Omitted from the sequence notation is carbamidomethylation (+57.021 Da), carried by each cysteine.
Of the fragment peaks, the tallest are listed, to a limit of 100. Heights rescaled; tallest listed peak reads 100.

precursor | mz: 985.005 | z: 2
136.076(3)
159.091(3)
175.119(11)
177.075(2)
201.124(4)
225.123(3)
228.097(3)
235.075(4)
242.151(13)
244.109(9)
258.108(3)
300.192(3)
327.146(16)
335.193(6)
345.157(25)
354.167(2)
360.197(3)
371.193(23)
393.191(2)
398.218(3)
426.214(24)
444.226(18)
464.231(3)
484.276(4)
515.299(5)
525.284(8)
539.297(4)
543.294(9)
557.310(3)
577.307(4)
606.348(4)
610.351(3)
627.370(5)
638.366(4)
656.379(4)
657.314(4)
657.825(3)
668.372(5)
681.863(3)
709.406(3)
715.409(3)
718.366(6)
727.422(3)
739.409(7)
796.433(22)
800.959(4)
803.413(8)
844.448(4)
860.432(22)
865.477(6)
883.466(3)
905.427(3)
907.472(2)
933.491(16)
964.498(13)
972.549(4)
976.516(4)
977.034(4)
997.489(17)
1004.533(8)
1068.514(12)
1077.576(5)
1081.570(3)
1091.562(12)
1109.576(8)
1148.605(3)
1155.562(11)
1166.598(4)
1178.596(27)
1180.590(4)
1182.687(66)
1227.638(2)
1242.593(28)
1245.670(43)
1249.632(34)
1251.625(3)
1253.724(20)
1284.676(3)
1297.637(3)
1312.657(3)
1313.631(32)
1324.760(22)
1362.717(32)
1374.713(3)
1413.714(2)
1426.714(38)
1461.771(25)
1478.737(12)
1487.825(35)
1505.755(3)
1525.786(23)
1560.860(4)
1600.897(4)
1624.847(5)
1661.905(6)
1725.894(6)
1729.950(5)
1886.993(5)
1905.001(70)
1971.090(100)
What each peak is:
y1 +R: 175.119
y3 +AM[Oxidation]: 393.191
y4 +A: 464.231
y5 +L: 577.307
y7 +PE: 803.413
y8 +G: 860.432
y9 +H: 997.489
y11 +SA: 1155.562
y12 +S: 1242.593
y13 +A: 1313.631
y13++: 657.314
y14 +L: 1426.714
y15 +V: 1525.786
y16 +V: 1624.847
y17 +T: 1725.894
b2 +GW: 244.109
b3 +T: 345.157
b4 +V: 444.226
b5 +V: 543.294
b6 +L: 656.379
b7 +A: 727.422
b11: 1109.576
b12 +G: 1166.598
y7-CH4SO: 739.409
y9-CH4SO: 933.491
y10-CH4SO: 1004.533
y12-CH4SO: 1178.596
y13-CH4SO: 1249.632
y14-CH4SO: 1362.717
y16-CH4SO: 1560.860
y17-CH4SO: 1661.905
b3-H2O: 327.146
b4-H2O: 426.214
b5-H2O: 525.284
b6-H2O: 638.366
b7-H2O: 709.406
b8-H2O: 796.433
b9-H2O: 883.466
b11-H2O: 1091.562
a5: 515.299
internal TVV: 300.192
imm W: 159.091
Hits:
* GWTVVLASSAHGPELAAM[Oxidation]R - 99%
From protein: Phosphoglycolate phosphatase (gph1, A0ABY3YVZ8) | Protein's organism: Streptomyces rimosus | Neutral mass: 1967.995 Da | Order taken from the database: G1-W2, S9-A10, P13-E14, A17-M18

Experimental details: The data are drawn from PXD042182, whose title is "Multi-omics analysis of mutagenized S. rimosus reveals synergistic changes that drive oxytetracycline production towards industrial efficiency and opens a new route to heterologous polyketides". Material from Streptomyces rimosus subsp. rimosus was analysed. Experimental condition: material: cells. The peptides result from digestion with trypsin. For these measurements the instrument was Q Exactive HF. Charge deconvolution was applied to those fragments whose charge was readable.